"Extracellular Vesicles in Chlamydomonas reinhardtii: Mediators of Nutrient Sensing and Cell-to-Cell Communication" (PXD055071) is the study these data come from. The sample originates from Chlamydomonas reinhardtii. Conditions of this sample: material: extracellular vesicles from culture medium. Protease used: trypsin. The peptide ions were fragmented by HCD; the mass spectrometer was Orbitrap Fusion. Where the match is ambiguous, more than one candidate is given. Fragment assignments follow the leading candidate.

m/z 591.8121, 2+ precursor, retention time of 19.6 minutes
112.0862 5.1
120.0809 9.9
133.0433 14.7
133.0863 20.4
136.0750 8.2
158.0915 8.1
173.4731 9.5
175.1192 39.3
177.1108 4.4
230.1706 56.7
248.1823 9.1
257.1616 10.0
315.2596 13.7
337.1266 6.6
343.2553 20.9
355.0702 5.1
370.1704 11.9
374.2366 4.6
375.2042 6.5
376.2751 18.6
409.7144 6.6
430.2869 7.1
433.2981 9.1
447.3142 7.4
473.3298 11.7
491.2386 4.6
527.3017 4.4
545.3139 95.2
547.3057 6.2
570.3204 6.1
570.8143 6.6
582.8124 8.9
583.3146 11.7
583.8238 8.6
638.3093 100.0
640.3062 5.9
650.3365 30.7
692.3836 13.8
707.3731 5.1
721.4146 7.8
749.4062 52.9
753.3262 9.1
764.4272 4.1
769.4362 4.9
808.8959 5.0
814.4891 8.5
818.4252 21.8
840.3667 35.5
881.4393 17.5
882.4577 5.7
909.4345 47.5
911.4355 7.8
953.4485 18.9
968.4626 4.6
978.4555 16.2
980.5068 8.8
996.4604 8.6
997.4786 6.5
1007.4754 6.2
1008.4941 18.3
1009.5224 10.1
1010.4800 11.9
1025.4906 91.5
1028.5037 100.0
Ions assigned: 175.1192 is y1 +R, 491.2386 is y4 +GC(+57.02)V, 638.3093 is y5 +F, 840.3667 is y7 +SD, 343.2553 is b1 +(+229.16)-L, 430.2869 is b2 +S, 545.3139 is b3 +D, 692.3836 is b4 +F, 749.4062 is b5 +G, 909.4345 is b6 +C(+57.02), 1008.4941 is b7 +V, 158.0915 is y1-NH3, 257.1616 is y2-NH3, 527.3017 is b3-H2O, 315.2596 is a1, 881.4393 is a6, 980.5068 is a7, 582.8124 is prec-H2O++, 112.0862 is imm(R-NH3), 120.0809 is imm(F), 133.0433 is imm(C(cam)), 230.1706 is intact tag, 583.3146 is prec-H2O++ 13C
Rank 1: (+229.16)-LSDFGC(+57.02)VR (confident, 99%)
PTMs: a TMT 6/10/11-plex tag on the N-terminus and carbamidomethylation on C6
Monoisotopic mass: 1181.6066 Da
Matched intensity: 52%
Backbone bonds with an ion: 7 of 7